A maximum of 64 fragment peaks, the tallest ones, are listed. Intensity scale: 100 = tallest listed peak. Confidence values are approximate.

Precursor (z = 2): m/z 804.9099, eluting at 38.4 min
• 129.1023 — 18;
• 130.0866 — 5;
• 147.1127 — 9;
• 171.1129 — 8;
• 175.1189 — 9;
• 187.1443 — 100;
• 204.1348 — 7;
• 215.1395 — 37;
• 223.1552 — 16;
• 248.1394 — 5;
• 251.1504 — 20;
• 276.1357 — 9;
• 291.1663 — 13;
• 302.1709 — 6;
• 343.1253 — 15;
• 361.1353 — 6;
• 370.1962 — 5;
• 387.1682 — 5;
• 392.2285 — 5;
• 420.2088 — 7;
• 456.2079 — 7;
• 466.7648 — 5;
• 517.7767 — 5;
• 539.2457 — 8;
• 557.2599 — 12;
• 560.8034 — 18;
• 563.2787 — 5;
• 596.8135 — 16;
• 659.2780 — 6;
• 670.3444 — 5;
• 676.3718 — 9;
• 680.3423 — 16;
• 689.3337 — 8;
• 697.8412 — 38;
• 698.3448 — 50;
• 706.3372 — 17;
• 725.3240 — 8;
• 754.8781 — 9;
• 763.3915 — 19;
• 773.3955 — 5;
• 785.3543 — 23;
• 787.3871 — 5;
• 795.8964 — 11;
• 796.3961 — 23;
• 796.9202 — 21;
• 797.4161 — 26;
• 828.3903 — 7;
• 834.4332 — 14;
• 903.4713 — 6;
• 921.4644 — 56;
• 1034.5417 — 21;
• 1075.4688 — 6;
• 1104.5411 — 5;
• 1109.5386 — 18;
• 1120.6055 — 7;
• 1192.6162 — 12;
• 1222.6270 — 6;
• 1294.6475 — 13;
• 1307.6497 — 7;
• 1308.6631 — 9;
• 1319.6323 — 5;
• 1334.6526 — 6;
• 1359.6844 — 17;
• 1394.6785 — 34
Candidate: TISDGTISASKQESGK, confident
Theoretical neutral mass: 1607.8002 Da
Error: +3.1 ppm
Matched intensity: 60%
Bonds covered: 11 of 15
Protein: Formin-binding protein 1-like (FNBP1L, Q5T0N5)
Location: 293-308
Species: Homo sapiens
Annotation:
ion	m/z
y1-H2O	129.1023
y1-NH3	130.0866
y1	147.1127
a2	187.1443
y2	204.1348
b2	215.1395
y3	291.1663
b3	302.1709
internal SDGT	361.1353
y4	420.2088
b5-H2O	456.2079
y10 2+	517.7767
b6-H2O	557.2599
y12 2+	596.8135
b7-H2O	670.3444
y14-NH3 2+	689.3337
y14 2+	697.8412
y14 2+ isotope	698.3448
y7	763.3915
precursor-H2O 2+	795.8964
precursor-NH3 2+	796.3961
y8	834.4332
y9	921.4644
y10	1034.5417
y12	1192.6162
y13	1307.6497
y13 isotope	1308.6631
y14	1394.6785

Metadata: Species listed for the study: Homo sapiens and Mus musculus. Protease for the digest: trypsin. Analysis was carried out on Q Exactive.